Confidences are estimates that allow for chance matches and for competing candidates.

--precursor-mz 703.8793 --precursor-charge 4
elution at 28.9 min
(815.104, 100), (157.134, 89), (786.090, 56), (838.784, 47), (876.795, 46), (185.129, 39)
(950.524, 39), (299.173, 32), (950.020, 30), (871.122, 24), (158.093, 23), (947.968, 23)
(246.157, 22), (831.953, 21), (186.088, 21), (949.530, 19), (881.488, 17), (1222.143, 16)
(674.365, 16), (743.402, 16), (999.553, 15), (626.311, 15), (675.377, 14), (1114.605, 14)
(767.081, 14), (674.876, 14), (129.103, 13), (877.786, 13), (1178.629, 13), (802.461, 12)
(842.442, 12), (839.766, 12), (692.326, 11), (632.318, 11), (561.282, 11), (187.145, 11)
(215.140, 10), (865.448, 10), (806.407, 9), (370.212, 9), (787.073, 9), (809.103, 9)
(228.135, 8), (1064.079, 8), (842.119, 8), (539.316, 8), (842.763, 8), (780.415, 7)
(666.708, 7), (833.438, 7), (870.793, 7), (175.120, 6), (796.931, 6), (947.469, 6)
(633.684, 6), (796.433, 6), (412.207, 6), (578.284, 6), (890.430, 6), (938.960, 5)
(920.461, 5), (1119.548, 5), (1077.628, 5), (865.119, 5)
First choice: ALNASGATEVHVAKDAAEKFKLWEAR
Match confidence: firm
Modified residues: none; Elemental formula: C125H198N36O38; Theoretical neutral mass: 2811.4668 Da; Bond coverage: 20 of 25; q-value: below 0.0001; Protein match: Glycolate oxidase, subunit GlcD (glcD, Q726S9); Species: Nitratidesulfovibrio vulgaris; Measured neutral mass: 2811.488 Da; Stretches of unproven order: A1-L2, K14-D15, A16-E18, W23-E24
Peak labels:
m/z 175.120: y_1
m/z 246.157: y_2
m/z 561.282: y_4
m/z 674.365: y_5
m/z 802.461: y_6
m/z 949.530: y_7
m/z 1077.628: y_8
m/z 539.316: y_8++
m/z 674.876: y_11++
m/z 796.433: y_13++
m/z 831.953: y_14++
m/z 881.488: y_15++
m/z 950.020: y_16++
m/z 633.684: y_16+++
m/z 999.553: y_17++
m/z 666.708: y_17+++
m/z 1064.079: y_18++
m/z 1114.605: y_19++
m/z 743.402: y_19+++
m/z 767.081: y_20+++
m/z 1178.629: y_21++
m/z 786.090: y_21+++
m/z 1222.143: y_22++
m/z 815.104: y_22+++
m/z 838.784: y_23+++
m/z 876.795: y_24+++
m/z 185.129: b_2
m/z 299.173: b_3
m/z 370.212: b_4
m/z 158.093: y_1-NH3
m/z 157.134: a_2
m/z 186.088: internal NA
m/z 228.135: internal LN
m/z 675.377: y_11++ M+1
m/z 796.931: y_13++ M+1
m/z 950.524: y_16++ M+1

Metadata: Species in the dataset: Nitratidesulfovibrio vulgaris str. Hildenborough and Methanococcus maripaludis S2. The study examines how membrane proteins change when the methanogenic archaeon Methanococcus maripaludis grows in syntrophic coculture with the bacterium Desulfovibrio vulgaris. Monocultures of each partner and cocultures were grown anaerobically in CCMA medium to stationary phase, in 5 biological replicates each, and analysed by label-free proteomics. Sample details: material: whole cells; medium: CCMA medium, anaerobic, 37 °C; time: stationary phase. Digestion: trypsin. Spectra were recorded on Orbitrap Exploris 480 using HCD fragmentation.